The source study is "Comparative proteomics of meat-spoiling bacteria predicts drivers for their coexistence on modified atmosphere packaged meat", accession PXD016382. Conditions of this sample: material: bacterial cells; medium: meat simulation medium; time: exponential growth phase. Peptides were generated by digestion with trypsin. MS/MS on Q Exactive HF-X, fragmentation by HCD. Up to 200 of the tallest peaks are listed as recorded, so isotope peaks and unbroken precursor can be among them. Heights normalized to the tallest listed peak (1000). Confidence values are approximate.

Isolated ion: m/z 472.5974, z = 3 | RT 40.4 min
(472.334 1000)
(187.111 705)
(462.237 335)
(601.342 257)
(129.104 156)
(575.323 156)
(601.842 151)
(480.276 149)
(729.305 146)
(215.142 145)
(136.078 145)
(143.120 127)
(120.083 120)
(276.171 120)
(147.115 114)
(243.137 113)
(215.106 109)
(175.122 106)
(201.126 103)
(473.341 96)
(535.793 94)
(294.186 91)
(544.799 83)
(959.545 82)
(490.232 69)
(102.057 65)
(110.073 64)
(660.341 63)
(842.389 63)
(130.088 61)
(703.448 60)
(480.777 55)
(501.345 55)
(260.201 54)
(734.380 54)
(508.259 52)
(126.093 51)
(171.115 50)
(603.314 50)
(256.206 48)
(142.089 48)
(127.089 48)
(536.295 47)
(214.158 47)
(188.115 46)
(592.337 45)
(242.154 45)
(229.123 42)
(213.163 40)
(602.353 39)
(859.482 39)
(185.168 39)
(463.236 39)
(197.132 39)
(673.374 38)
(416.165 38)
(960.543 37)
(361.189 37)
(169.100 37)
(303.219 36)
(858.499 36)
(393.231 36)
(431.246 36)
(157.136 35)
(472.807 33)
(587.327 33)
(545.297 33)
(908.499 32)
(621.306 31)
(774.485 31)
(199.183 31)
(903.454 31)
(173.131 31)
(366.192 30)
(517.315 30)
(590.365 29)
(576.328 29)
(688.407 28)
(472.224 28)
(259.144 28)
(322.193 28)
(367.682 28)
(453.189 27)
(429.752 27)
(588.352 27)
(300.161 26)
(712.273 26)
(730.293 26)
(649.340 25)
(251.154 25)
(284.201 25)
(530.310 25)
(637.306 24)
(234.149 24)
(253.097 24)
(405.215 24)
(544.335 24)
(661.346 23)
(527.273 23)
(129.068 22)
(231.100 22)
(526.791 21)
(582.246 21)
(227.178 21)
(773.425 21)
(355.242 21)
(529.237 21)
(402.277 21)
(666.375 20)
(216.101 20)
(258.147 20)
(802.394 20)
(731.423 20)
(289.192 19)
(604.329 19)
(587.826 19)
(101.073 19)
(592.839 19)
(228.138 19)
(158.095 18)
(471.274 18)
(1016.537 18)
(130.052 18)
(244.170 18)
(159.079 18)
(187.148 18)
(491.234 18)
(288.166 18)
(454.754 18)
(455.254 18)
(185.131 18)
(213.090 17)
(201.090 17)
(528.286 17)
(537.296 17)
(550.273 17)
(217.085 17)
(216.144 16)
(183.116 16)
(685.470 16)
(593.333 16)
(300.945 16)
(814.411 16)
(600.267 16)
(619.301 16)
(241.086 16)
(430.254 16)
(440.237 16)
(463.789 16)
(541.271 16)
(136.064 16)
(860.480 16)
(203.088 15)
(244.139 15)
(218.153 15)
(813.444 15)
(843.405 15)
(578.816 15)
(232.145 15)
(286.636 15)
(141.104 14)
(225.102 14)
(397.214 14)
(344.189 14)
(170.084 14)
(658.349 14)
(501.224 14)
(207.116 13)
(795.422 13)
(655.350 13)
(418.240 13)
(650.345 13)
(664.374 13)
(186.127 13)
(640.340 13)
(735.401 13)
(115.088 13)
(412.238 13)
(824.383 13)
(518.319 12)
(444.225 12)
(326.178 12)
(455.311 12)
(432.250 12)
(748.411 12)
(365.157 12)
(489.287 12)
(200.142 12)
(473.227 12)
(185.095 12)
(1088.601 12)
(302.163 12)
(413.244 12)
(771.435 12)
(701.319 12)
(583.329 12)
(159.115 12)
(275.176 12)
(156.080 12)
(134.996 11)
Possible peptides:
1. DVLETGKEIHFK	secure
Monoisotopic mass: 1414.7456 Da; Error: +17.5 ppm; Bond coverage: 9 of 11; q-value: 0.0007; Source protein: tRNA (guanine-N(7)-)-methyltransferase (trmB, A0A1D2L712); Location: 141-152; Residues the ladder does not order: D1-V2, G6-K7
Peak identities: 147.115 is y1 | 294.186 is y2 | 431.246 is y3 | 544.335 is y4 | 673.374 is y5 | 858.499 is y7 | 429.752 is y7(2+) | 959.545 is y8 | 480.276 is y8(2+) | 544.799 is y9(2+) | 601.342 is y10(2+) | 215.106 is b2 | 129.104 is y1-H2O | 130.088 is y1-NH3 | 535.793 is y9-H2O(2+) | 592.337 is y10-H2O(2+) | 187.111 is a2 | 326.178 is internal-LET-H2O | 344.189 is internal-LET | 527.273 is internal-EIHF | 102.057 is Imm-E | 110.073 is Imm-H | 120.083 is Imm-F | 188.115 is a2 isotope | 430.254 is y7(2+) isotope | 432.250 is y3 isotope | 480.777 is y8(2+) isotope | 536.295 is y9-H2O(2+) isotope | 545.297 is y9(2+) isotope | 592.839 is y10-H2O(2+) isotope | 601.842 is y10(2+) isotope | 960.543 is y8 isotope
Likely co-fragmented peptide: NNHSFEIIGETR (3+, m/z 472.91): 175.122 is y1 | 276.171 is y2 | 405.215 is y3 | 453.189 is b4 | 462.237 is y4 | 575.323 is y5 | 688.407 is y6 | 729.305 is b6 | 842.389 is b7